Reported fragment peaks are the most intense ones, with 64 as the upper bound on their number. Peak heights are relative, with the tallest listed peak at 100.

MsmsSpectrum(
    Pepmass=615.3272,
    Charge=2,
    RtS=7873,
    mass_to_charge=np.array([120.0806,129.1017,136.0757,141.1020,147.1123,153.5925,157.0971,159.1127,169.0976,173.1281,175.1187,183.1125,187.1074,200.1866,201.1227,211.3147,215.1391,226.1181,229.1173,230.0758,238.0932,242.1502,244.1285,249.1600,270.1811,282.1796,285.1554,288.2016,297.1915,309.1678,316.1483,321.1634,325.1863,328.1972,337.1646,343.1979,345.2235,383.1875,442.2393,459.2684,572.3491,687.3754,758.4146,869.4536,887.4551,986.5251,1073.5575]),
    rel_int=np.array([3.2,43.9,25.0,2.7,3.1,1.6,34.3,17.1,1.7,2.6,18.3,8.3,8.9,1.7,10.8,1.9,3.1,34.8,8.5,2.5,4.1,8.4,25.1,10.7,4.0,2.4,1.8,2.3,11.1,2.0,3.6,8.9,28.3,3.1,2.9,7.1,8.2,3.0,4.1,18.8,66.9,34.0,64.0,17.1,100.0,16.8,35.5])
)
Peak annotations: 175.1187 = y1 +R; 288.2016 = y2 +L; 345.2235 = y3 +G; 459.2684 = y4 +N; 572.3491 = y5 +I; 687.3754 = y6 +D; 758.4146 = y7 +A; 887.4551 = y8 +E; 986.5251 = y9 +V; 1073.5575 = y10 +S; 157.0971 = b1 +[Carbamyl]-L; 244.1285 = b2 +S; 343.1979 = b3 +V; 328.1972 = y3-NH3; 442.2393 = y4-NH3; 869.4536 = y8-H2O; 226.1181 = b2-H2O; 325.1863 = b3-H2O; 129.1017 = a1; 159.1127 = SV-CO internal; 169.0976 = SV-H2O internal; 187.1074 = SV internal; 201.1227 = VE-CO internal; 229.1173 = VE internal; 285.1554 = ING internal; 316.1483 = SVE internal
Suggested sequence: [Carbamyl]-LSVEADINGLR
Reliability: 90%
Also possible: none in contention
Calculated monoisotopic mass: 1228.6412 Da; Order not fixed by the main ion series: none

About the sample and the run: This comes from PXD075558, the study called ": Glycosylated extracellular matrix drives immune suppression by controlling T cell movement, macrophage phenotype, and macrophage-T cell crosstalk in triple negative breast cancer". Sample from Homo sapiens. The digest was prepared with trypsin. Spectra were acquired on Q Exactive.